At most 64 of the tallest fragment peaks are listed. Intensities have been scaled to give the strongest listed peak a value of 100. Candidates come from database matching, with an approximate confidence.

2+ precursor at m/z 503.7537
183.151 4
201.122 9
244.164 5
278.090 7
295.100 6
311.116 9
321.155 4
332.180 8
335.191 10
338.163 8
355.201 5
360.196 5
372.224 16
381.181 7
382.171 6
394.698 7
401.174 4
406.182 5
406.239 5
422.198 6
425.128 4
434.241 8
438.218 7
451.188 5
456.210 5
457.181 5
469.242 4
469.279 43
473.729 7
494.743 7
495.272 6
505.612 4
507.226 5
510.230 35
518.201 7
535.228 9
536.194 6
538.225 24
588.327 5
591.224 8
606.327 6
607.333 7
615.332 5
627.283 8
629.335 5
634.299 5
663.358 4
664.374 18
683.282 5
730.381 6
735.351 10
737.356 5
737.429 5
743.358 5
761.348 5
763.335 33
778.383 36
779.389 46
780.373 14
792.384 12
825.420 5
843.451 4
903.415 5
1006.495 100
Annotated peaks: 244.164 [y(2)+ +PK]; 372.224 [y(3)+ +Q]; 469.279 [y(4)+ +P]; 606.327 [y(5)+ +H]; 663.358 [y(6)+ +G]; 332.180 [y(6)++]; 778.383 [y(7)+ +D]; 401.174 [b(4)+]; 538.225 [b(5)+ +H]; 763.335 [b(7)+ +PQ]; 382.171 [b(7)++]; 355.201 [y(3)-NH3+]; 761.348 [y(7)-NH3+]; 381.181 [y(7)-NH3++]; 201.122 [a(2)+]; 510.230 [a(5)+]; 494.743 [precursor-H2O++]; 1006.495 [precursor+]
Possible sequences:
1. DIDGHPQPK 0.99
Elemental formula: C43H67N13O15; Calculated monoisotopic mass: 1005.4880 Da; Protein match: RagB/SusD domain protein (Fjoh_0404, A5FMX2); Position in protein: 159-167; Taxon: Flavobacterium johnsoniae; Observed mass: 1005.493 Da; Specificity: one end was not made by the enzyme

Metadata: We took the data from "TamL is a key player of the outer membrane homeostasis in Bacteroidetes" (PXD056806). organism=Flavobacterium johnsoniae. Recorded for this sample: medium: CYE medium. enzyme=trypsin. For these measurements the instrument was timsTOF Pro.